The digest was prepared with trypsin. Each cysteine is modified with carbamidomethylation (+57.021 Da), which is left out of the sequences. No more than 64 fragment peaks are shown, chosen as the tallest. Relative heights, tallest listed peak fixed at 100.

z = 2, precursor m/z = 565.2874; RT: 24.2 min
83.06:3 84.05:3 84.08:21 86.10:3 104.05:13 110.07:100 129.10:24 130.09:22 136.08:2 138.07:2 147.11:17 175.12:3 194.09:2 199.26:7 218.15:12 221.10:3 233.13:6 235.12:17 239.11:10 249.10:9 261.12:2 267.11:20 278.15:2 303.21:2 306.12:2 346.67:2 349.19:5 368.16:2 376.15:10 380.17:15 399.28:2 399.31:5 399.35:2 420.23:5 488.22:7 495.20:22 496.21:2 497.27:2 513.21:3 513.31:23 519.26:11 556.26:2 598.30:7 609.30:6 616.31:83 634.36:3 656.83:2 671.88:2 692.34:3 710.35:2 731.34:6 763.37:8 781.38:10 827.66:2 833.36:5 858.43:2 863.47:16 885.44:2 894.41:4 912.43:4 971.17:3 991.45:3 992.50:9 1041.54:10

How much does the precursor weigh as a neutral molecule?
1128.560 Da, found by subtracting 1.00728 from the m/z and multiplying the difference by 2.

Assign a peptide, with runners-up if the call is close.
1. HETQLTAMAK (0.99)

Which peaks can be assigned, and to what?
  84.05 imm. E-H2O
  84.08 imm. K-NH3
  86.10 imm. L/I
  104.05 imm. M
  110.07 imm. H
  129.10 y1-H2O
  130.09 y1-NH3
  147.11 y1
  218.15 y2
  239.11 a2
  249.10 b2-H2O
  267.11 b2
  346.67 b6-H2O++
  349.19 y3
  368.16 b3
  420.23 y4
  609.30 b5
  634.36 y6
  692.34 b6-H2O
  710.35 b6
  763.37 b7-H2O
  781.38 b7
  863.47 y8
  894.41 b8-H2O
  912.43 b8
  992.50 y9

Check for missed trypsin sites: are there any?
No, none.

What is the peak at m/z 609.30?
The peak at m/z 609.30 is the ion b5, which here means the first 5 residues (HETQL), charge 1+.

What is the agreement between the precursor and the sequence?
m/z (calc) = 565.2871; error = +0.4 ppm.